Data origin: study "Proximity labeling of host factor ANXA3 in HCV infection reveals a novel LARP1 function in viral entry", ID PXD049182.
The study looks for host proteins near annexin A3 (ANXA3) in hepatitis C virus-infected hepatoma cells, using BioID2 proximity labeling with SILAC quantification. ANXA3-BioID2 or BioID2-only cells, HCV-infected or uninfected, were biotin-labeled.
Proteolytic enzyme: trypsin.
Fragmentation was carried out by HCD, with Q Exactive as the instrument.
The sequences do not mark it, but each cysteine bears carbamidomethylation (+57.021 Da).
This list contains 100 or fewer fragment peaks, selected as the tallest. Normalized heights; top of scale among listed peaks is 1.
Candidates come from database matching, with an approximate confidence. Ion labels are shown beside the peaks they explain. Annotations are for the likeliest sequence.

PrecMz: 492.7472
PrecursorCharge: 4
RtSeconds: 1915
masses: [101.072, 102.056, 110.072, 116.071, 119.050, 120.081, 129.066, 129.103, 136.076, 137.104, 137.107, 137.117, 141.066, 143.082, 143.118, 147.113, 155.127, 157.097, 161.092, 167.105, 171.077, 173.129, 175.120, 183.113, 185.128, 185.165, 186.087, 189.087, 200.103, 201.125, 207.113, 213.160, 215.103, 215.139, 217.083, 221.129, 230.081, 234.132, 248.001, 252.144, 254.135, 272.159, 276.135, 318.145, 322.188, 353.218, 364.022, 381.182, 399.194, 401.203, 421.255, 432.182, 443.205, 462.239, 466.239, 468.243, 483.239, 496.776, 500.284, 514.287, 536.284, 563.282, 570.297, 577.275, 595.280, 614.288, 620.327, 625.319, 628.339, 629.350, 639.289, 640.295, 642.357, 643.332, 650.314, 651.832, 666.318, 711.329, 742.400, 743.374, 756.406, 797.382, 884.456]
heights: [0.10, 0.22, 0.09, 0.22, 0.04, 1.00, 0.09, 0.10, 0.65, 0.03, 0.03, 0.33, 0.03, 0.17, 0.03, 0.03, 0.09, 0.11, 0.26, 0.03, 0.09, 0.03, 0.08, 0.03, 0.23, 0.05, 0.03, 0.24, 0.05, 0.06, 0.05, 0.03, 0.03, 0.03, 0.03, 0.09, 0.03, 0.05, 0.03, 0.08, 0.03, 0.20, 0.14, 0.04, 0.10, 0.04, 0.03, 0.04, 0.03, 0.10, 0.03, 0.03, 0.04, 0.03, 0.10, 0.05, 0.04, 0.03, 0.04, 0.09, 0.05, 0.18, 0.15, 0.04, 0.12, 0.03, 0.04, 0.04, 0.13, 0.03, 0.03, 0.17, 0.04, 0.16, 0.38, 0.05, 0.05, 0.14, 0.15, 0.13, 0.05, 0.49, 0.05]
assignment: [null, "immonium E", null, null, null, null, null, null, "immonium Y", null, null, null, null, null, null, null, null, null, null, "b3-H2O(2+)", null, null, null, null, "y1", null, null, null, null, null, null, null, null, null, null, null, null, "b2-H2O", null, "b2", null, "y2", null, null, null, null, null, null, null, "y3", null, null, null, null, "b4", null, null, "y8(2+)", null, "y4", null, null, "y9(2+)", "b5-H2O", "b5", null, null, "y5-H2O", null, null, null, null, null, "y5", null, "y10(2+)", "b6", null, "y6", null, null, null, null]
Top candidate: K[Label:13C(6)15N(2)]DVDEAYM[Oxidation]NK[Label:13C(6)15N(2)]VELESR[Label:13C(6)15N(4)] [very strong]
Modifications: a heavy SILAC label on K1, oxidation on M8, a heavy SILAC label on K10 and a heavy SILAC label on R16 | Calculated monoisotopic mass: 1966.9516 Da | Precursor mass error: +4.1 ppm | Bond coverage: 12 of 15 | Protein: Keratin, type II cytoskeletal 8 (KRT8, P05787) | Precursor neutral mass: 1966.960 Da